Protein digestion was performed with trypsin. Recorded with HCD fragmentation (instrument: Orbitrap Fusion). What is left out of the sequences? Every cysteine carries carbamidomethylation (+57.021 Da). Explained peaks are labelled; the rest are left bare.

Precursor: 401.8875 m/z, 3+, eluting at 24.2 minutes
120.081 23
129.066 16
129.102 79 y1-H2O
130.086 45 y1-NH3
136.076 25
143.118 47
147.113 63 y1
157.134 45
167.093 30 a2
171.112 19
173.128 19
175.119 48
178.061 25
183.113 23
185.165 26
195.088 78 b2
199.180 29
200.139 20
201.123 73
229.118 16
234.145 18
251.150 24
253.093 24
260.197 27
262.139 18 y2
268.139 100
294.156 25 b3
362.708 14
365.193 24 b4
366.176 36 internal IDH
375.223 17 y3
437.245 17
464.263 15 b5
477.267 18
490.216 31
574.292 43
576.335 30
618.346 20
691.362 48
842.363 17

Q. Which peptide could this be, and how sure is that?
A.
1. GHVAVIDHIDK	99%

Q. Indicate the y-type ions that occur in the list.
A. y1, y2 and y3.

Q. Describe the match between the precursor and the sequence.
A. Referenced to the computed m/z of 401.8875, the error is -0.1 ppm.